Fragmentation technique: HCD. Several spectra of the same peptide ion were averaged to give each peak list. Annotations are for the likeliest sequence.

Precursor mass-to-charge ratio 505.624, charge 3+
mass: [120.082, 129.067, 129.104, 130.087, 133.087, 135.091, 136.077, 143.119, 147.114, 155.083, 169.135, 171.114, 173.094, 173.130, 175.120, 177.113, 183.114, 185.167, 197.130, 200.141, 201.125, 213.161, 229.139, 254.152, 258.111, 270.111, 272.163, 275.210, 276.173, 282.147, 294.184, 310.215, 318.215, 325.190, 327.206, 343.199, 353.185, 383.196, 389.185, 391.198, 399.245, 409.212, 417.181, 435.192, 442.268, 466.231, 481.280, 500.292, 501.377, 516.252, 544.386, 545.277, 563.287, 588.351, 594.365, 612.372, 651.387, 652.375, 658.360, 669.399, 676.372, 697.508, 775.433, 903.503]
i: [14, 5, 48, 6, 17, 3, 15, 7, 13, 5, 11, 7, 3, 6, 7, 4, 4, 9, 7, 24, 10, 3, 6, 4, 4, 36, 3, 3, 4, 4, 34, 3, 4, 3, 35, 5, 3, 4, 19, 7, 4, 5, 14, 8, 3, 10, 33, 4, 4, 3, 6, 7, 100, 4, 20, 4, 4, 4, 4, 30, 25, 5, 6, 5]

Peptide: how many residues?
It has 15 residues.

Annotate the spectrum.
[(147.114, "y1"), (294.184, "y2"), (409.212, "y3"), (466.231, "y4"), (563.287, "y5"), (282.147, "y5(2+)"), (676.372, "y6"), (903.503, "y9"), (327.206, "b3"), (612.372, "b6"), (669.399, "b7"), (130.087, "y1-NH3"), (276.173, "y2-H2O"), (391.198, "y3-H2O"), (545.277, "y5-H2O"), (658.360, "y6-H2O"), (481.280, "b5-H2O"), (594.365, "b6-H2O"), (651.387, "b7-H2O"), (129.104, "a1"), (200.141, "a2"), (129.067, "int. GA"), (143.119, "int. AV-CO"), (155.083, "int. PG"), (171.114, "int. AV"), (173.094, "int. AT"), (185.167, "int. VL-CO"), (213.161, "int. VL"), (254.152, "int. VAT-H2O"), (270.111, "int. PGD"), (272.163, "int. VAT"), (310.215, "int. VLP"), (343.199, "int. AVAT"), (383.196, "int. LPGD"), (417.181, "int. PGDF"), (120.082, "imm F")]

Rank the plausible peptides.
(cam)-VAVATIGAVLPGDFK, probability 0.99

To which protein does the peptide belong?
Phenylalanine--tRNA ligase beta subunit (pheT, P07395), residues 90 to 104.

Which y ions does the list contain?
y1, y2, y3, y4, y5, y6 and y9.

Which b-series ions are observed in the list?
b3, b6 and b7.

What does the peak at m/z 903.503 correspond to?
m/z 903.503 is labelled y9, which refers to the last 9 residues (GAVLPGDFK), charge 1+.